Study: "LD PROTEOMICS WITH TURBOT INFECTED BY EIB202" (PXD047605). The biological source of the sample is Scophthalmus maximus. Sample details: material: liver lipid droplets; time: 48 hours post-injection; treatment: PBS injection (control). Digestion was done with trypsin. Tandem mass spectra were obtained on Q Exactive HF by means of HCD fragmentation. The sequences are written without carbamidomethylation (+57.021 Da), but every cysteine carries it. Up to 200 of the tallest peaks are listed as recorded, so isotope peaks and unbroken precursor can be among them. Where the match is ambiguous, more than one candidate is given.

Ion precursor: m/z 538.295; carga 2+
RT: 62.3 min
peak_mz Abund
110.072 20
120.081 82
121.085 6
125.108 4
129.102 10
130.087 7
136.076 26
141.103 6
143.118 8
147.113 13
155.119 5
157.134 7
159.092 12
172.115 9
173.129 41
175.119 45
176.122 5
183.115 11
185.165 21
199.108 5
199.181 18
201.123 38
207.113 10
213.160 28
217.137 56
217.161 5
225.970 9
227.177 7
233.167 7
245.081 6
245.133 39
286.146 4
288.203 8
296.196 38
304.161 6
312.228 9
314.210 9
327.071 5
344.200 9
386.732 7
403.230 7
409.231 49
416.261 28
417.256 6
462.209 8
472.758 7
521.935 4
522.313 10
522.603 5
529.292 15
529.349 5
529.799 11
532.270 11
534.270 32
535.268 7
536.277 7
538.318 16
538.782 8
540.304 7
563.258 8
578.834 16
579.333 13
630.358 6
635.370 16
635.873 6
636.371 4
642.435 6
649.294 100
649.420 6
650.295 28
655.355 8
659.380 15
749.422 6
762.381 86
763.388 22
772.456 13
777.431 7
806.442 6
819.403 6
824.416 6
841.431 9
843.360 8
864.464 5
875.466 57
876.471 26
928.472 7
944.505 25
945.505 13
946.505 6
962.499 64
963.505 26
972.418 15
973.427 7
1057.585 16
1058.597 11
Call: LSLLDMVER (prob. 0.99)
Chemical formula: C46H82N12O15S
Theoretical neutral mass: 1074.5743 Da
Share of listed intensity explained: 45%
Bonds covered: 8 of 8
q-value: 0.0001
Observed mass: 1074.575 Da
Residues whose order the peaks leave open: none
Annotation:
y_1	175.12
y_2	304.16
y_3	403.23
y_4	534.27
y_5	649.29
y_6	762.38
y_7	875.47
y_8	962.50
b_2	201.12
b_3	314.21
b_2-H2O	183.12
b_3-H2O	296.20
b_6-H2O	655.36
a_2	173.13
p-H2O²⁺	529.29
int LL-CO	199.18
int LL	227.18
y_1 iso1	176.12
p-H2O²⁺ iso1	529.80
y_4 iso1	535.27
y_5 iso1	650.30
y_6 iso1	763.39
y_7 iso1	876.47
y_8 iso1	963.51
Looks chimeric with: MLVLVLGDLHIPHR (3+), giving b_2 245.13, b_3 344.20, y_3 409.23, y_4 522.31, y_6 772.46, y_8 944.51, y_9 1057.59